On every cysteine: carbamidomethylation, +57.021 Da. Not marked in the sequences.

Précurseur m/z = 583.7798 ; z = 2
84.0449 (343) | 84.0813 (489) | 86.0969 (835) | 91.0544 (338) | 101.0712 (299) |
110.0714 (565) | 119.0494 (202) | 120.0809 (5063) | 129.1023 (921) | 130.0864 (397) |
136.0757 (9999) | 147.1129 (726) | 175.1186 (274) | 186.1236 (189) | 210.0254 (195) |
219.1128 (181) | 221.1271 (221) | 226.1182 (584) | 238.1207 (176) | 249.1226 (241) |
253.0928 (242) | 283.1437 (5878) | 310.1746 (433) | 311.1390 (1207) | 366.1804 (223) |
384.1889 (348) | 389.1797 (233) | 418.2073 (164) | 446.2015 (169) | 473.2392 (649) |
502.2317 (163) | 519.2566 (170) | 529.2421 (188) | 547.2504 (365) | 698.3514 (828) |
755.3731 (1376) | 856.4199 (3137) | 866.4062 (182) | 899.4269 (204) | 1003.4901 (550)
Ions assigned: immonium Q-17 84.0449, immonium K-17 84.0813, immonium Q 101.0712, immonium F 120.0809, y1-18 129.1023, y1-17 130.0864, immonium Y 136.0757, y1 147.1129, int FT-28 221.1271, int PQ 226.1182, int FT 249.1226, a2 283.1437, y2 310.1746, b2 311.1390, a3 384.1889, int PQY 389.1797, int GPQY 446.2015, y3 473.2392, y5 698.3514, y6 755.3731, y7 856.4199, y8 1003.4901
Call: YFTGPQYYK - firm
Modified residues: none
Elemental formula: C58H75N11O15
Theoretical neutral mass: 1165.5444 Da
Share of listed intensity explained: 88%
Cleavages seen: 7 of 8
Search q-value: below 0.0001
Protein's organism: Leishmania tarentolae
Measured neutral mass: 1165.545 Da

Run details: Organisms in this study: Leishmania tarentolae and Trypanosoma cruzi cruzi. Enzyme: trypsin. Fragmentation by HCD; spectra measured on Q Exactive.